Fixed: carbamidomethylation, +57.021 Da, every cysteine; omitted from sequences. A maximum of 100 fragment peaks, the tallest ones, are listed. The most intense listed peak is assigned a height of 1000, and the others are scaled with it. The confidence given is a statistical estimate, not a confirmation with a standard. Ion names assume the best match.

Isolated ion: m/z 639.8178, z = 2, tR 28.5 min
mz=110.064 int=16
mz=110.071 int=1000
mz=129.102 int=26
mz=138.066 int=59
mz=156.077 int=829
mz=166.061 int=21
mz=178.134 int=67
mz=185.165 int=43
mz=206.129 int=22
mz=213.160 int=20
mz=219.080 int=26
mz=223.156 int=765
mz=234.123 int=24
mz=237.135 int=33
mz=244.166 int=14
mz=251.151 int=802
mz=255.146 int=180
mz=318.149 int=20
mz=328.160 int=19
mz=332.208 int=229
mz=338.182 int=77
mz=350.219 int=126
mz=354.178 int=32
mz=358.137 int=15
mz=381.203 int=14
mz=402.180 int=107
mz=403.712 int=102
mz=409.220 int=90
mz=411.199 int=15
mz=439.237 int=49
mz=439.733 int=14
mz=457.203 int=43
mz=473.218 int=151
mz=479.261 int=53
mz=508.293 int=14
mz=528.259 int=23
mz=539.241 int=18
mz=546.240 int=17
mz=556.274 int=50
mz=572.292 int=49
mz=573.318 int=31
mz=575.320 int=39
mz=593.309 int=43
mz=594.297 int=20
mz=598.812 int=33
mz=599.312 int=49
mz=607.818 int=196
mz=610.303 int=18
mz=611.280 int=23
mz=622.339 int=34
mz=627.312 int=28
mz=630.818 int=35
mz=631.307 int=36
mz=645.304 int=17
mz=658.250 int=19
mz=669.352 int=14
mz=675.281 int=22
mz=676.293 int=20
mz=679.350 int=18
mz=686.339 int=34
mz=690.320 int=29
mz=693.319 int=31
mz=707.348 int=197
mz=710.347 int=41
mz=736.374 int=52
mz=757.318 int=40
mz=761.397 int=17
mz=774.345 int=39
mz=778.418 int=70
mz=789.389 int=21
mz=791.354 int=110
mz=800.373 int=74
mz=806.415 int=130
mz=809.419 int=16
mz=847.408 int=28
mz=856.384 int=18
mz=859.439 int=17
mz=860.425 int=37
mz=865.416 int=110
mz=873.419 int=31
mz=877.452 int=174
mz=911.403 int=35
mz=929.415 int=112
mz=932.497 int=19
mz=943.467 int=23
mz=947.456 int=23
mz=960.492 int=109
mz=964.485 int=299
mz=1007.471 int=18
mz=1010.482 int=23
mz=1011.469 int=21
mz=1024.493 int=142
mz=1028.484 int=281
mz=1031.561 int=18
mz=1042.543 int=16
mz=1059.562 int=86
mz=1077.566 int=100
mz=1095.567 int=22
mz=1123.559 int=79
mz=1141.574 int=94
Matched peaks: y1 at 156.077, y2 at 255.146, y3 at 402.180, y4 at 473.218, y5 at 572.292, y7 at 800.373, y8 at 929.415, y9 at 1028.484, y10 at 1141.574, b2 at 251.151, b3 at 350.219, b4 at 479.261, b5 at 593.309, b6 at 707.348, b6++ at 354.178, b7 at 806.415, b7++ at 403.712, b8 at 877.452, b9 at 1024.493, b10 at 1123.559, y1-H2O at 138.066, y2-H2O at 237.135, y3-CH4SO at 338.182, y4-CH4SO at 409.220, y7-CH4SO at 736.374, y8-CH4SO at 865.416, y8-H2O at 911.403, y9-CH4SO at 964.485, y9-H2O at 1010.482, y10-CH4SO at 1077.566, b3-H2O at 332.208, b6-NH3 at 690.320, b7-NH3 at 789.389, b8-H2O at 859.439, b8-NH3 at 860.425, b9-CH4SO at 960.492, b9-NH3 at 1007.471, b10-CH4SO at 1059.562, a2 at 223.156, a6 at 679.350, a7 at 778.418, a10 at 1095.567, precursor-CH4SO++ at 607.818, precursor-H2O++ at 630.818, precursor-NH3++ at 631.307, int. LV-CO at 185.165, int. LV at 213.160, int. AM(ox) at 219.080, int. VAM(ox) at 318.149, int. NNV at 328.160, int. ENN at 358.137, int. VENN at 457.203, imm(H) at 110.071
Call: HLVENNVAM(ox)VH (confident)
Calculated monoisotopic mass: 1277.6187 Da
Explained intensity: 85%
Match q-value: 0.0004
Species: Danio rerio
Measured neutral mass: 1277.621 Da
Cleavage: one end was not made by the enzyme

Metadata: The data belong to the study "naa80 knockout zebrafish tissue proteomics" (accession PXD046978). The sample was obtained from Danio rerio. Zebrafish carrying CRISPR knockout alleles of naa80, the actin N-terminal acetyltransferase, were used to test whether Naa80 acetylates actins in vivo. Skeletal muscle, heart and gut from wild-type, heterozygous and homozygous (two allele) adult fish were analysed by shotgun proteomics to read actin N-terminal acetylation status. Protease used: trypsin. Which instrument and fragmentation? Orbitrap Exploris 480 and HCD.